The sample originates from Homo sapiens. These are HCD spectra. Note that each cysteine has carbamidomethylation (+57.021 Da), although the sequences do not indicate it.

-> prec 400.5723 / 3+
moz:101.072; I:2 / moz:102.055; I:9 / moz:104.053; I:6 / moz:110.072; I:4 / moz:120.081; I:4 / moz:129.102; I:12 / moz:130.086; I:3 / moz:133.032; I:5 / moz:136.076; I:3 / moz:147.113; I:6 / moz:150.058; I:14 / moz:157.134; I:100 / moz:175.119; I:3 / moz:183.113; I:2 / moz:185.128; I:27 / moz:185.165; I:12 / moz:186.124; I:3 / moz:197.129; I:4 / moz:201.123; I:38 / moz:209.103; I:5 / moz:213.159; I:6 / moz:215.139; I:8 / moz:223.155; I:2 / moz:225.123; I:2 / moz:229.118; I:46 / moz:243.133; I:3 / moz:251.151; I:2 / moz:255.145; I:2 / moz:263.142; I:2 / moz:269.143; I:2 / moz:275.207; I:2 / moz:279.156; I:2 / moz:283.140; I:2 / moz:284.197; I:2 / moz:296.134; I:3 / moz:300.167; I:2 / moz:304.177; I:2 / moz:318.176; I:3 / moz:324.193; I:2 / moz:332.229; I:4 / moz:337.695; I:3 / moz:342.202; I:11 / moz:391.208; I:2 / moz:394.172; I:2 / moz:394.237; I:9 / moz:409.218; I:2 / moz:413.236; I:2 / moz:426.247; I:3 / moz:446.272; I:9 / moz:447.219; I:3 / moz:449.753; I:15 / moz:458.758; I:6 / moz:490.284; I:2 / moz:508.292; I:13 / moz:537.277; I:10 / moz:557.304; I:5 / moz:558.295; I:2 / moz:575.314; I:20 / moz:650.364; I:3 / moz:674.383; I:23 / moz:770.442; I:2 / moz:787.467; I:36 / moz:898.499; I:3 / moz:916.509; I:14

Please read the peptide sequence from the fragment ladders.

Neutral mass 1198.695 Da (precursor m/z 400.5723, 3+).

y ladder as read from the C-terminus, with water plus a proton (19.018) as the base:
y1 147.113: +128.095 = K
y2 275.207: +128.094 = K
y3 332.229: +57.022 = G
y4 446.272: +114.043 = N
y5 575.314: +129.042 = E
y6 674.383: +99.069 = V
y7 787.467: +113.084 = L/I
y8 916.509: +129.042 = E
From the last y ion to the intact peptide (MH+): 283.19 = a stretch of undetermined residues

The b ions, taken from the N-terminus, build up from a proton (1.007):
b2 185.128: +184.121 = a gap that could be A + L/I
b3 284.197: +99.069 = V
b4 413.236: +129.039 = E

These steps get as far as {184.121}VELVENGKK, leaving the gaps open. L stands for leucine or isoleucine, which have the same mass.

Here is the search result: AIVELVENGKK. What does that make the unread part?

The gap of 184.121 is AI, calculated 184.121.
Peptide mass: 1198.692 Da (calculated).

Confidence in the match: 0.99
Peak annotations: 147.113 (y1), 275.207 (y2), 332.229 (y3), 446.272 (y4), 575.314 (y5), 674.383 (y6), 337.695 (y6(2+)), 787.467 (y7), 394.237 (y7(2+)), 916.509 (y8), 458.758 (y8(2+)), 508.292 (y9(2+)), 185.128 (b2), 284.197 (b3), 413.236 (b4), 129.102 (y1-18), 130.086 (y1-17), 557.304 (y5-18), 279.156 (y5-18(2+)), 770.442 (y7-17), 898.499 (y8-18), 449.753 (y8-18(2+)), 157.134 (a2), 185.165 (internal-IV-28), 186.124 (internal-GK), 201.123 (internal-VE-28), 213.159 (internal-IV), 215.139 (internal-EL-28), 225.123 (internal-EL-18), 229.118 (internal-VE), 243.133 (internal-EL), 300.167 (internal-NGK), 324.193 (internal-IVE-18), 342.202 (internal-IVE), 102.055 (immonium E)